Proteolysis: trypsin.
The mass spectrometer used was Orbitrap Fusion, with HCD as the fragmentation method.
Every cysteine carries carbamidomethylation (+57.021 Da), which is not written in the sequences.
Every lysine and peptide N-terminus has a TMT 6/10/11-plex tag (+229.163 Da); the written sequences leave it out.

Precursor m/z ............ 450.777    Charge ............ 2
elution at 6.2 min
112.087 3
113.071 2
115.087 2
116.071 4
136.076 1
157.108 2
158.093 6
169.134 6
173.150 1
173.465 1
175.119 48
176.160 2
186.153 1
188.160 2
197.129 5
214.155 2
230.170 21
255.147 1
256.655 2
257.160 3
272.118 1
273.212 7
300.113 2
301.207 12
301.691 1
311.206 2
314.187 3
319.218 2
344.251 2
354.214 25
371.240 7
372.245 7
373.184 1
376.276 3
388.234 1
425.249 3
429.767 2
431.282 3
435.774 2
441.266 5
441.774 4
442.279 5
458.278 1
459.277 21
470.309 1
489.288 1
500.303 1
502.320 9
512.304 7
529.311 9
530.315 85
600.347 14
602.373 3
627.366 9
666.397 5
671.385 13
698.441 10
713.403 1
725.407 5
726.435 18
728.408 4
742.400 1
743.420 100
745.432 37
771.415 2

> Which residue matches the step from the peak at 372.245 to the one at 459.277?
With a residue mass of 87.032, serine (S) matches the gap of 87.032.

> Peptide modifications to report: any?
None.

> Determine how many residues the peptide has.
Its length is 7 residues.

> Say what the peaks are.
y1 = 175.119; y3 = 371.240; y4 = 442.279; y5 = 529.311; y6 = 600.347; b1 = 301.207; b2 = 372.245; b3 = 459.277; b4 = 530.315; b5 = 627.366; b6 = 726.435; y1-H2O = 157.108; y1-NH3 = 158.093; y2-NH3 = 257.160; y3-NH3 = 354.214; y4-NH3 = 425.249; b3-H2O = 441.266; b4-H2O = 512.304; a1 = 273.212; a2 = 344.251; a3 = 431.282; a4 = 502.320; a6 = 698.441; precursor-H2O(2+) = 441.774; internal PV-CO = 169.134; internal PV = 197.129; immonium R-NH3 = 112.087; intact tag = 230.170

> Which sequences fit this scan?
* AASAPVR (confident, 99%)

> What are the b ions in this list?
b1, b2, b3, b4, b5 and b6.